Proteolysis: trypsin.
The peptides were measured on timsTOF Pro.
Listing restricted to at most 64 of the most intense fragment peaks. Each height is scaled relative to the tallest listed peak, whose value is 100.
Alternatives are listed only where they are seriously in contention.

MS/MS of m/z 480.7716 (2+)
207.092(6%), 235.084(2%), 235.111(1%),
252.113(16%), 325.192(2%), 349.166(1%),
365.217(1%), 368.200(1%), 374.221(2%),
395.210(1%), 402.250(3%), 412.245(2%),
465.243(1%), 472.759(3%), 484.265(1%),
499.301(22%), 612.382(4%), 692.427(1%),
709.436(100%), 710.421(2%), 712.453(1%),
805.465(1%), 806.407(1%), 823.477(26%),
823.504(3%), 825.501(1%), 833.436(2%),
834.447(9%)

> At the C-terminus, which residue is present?
R (arginine).

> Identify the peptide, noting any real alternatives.
HNPIPGGLR (99%)

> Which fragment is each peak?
{"402.25": "y4", "499.30": "y5 +P", "612.38": "y6 +I", "709.44": "y7 +P", "823.48": "y8 +N", "412.25": "y8^2+", "252.11": "b2 +HN", "349.17": "b3 +P", "235.08": "b2-17", "325.19": "int(NPI)", "365.22": "int(PIPG)"}

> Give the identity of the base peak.
m/z 709.436 represents y7, namely the last 7 residues (PIPGGLR), charge 1+.

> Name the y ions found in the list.
y4, y5, y6, y7 and y8.